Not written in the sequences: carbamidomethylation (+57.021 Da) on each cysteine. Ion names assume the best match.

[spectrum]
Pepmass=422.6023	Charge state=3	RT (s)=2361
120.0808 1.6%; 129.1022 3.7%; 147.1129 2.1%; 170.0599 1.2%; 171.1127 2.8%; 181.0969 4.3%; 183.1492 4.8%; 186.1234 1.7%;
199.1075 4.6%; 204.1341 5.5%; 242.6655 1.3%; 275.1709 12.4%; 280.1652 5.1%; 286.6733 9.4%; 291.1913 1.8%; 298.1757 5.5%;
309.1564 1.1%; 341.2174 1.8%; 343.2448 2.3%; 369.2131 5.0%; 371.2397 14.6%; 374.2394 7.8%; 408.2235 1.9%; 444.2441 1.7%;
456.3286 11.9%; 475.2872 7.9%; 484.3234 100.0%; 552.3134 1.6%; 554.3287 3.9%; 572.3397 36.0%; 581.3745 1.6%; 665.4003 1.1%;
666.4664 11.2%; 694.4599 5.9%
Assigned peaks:
y1+ 147.1129
y2+ 204.1341
y3+ 275.1709
y4+ 374.2394
y5+ 475.2872
y6+ 572.3397
y6++ 286.6733
b3+ 371.2397
b3++ 186.1234
b4+ 484.3234
b4++ 242.6655
b5+ 581.3745
b5++ 291.1913
b6+ 694.4599
y1-H2O+ 129.1022
y6-H2O+ 554.3287
a3+ 343.2448
a4+ 456.3286
a6+ 666.4664
int(VA) 171.1127
int(PT-H2O) 181.0969
int(PT) 199.1075
int(PTV-H2O) 280.1652
int(PTV) 298.1757
int(PTVA) 369.2131
Leading candidate: RTLLPIPTVAGK
Confidence: 99%
Mass error: -1.3 ppm
Explained intensity: 94%
Cleavages seen: 9 of 11
Measured neutral mass: 1264.785 Da
Order not shown by the fragments: R1-L3

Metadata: Recorded for this sample: run type: standard. The technique used to fragment the peptides was HCD. No biological sample was used; the peptides were synthesised.